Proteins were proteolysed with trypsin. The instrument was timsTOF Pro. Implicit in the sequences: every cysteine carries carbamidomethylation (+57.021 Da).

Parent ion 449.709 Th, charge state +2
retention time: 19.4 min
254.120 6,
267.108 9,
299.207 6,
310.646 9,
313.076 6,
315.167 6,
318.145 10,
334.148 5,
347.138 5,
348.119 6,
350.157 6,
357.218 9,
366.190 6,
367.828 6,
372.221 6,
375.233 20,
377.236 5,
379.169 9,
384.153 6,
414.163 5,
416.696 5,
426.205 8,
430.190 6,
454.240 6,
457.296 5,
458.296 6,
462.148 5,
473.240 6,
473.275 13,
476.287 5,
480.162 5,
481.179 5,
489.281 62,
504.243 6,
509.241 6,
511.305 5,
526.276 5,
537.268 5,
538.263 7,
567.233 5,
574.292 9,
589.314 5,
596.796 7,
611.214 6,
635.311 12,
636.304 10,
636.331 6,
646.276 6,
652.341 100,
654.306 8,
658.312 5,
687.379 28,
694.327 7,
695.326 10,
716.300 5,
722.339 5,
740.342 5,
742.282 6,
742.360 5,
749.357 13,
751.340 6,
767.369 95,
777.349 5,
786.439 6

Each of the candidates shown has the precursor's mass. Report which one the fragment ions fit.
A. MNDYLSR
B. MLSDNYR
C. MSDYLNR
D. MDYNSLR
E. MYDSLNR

Option D, MDYNSLR.

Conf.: 99%
Labelled peaks: int(NSL) 315.17 | y3 375.23 | y4 489.28 | b5 611.21 | y5-NH3 635.31 | y5 652.34 | y6-H2O 749.36 | y6 767.37